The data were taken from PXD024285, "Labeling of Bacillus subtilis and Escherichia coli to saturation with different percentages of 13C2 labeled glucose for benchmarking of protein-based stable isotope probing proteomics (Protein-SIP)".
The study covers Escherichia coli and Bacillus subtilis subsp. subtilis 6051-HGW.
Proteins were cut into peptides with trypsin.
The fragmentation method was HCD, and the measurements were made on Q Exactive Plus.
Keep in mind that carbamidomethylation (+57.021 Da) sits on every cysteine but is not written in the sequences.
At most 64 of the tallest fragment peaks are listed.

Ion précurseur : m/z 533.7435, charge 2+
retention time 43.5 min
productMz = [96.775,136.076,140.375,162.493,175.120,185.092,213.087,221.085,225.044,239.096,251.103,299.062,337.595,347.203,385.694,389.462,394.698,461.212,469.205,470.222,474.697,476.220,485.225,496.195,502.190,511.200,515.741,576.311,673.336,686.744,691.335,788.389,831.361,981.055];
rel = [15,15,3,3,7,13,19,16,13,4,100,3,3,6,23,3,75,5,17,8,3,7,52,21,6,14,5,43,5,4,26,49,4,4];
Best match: DYPDTQATR (99%)
Modified residues: none
Formula: C44H67N13O18
Theoretical neutral mass: 1065.4727 Da
Matched intensity: 63%
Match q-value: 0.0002
Source protein: Outer membrane protein assembly factor BamD (bamD, P0AC04)
Protein positions: 204-212
Species: Escherichia coli
Observed mass: 1065.472 Da
Order not shown by the fragments: D1-Y2, T5-Q6, A7-T8
Peak assignments: 175.120 -> y1; 347.203 -> y3; 576.311 -> y5; 691.335 -> y6; 788.389 -> y7; 394.698 -> y7++; 385.694 -> y7-H2O++; 251.103 -> a2; 185.092 -> int. PD-CO; 213.087 -> int. PD; 136.076 -> imm(Y)